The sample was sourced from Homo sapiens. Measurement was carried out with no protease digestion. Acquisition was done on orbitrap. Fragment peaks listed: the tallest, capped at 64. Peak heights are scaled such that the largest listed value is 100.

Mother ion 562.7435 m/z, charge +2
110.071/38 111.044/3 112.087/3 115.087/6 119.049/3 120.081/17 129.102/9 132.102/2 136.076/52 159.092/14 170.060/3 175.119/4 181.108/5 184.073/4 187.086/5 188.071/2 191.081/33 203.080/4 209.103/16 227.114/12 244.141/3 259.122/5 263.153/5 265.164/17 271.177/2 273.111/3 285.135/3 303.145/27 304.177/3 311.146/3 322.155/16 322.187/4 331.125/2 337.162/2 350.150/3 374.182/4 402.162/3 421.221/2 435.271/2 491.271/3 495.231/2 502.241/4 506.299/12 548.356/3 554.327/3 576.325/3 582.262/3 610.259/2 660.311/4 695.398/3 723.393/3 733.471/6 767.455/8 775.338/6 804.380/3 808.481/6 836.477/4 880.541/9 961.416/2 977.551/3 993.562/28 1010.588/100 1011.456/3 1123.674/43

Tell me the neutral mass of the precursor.
1123.472 Da, calculated as (m/z − 1.00728) × 2.

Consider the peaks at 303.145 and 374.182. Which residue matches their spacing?
The gap amounts to 71.037; the matching residue is alanine (A) at residue mass 71.037.

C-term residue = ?
Phenylalanine, written F.

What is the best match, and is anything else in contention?
YWDSAGAAHF (0.99)

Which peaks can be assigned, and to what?
110.071 → imm. H
120.081 → imm. F
136.076 → imm. Y
159.092 → imm. W
285.135 → y2-H2O
303.145 → y2
322.155 → a2
331.125 → DSAG internal
337.162 → GAAH internal
350.150 → b2
374.182 → y3
502.241 → y5
660.311 → y7
775.338 → y8
961.416 → y9
Further peaks fit a co-eluting peptide: SRFGKFIRI, 2+, precursor 562.34. Ions: y1 132.102, b2 244.141, y4 548.356, b5 576.325, b6 723.393, y6 733.471, b7 836.477, y7 880.541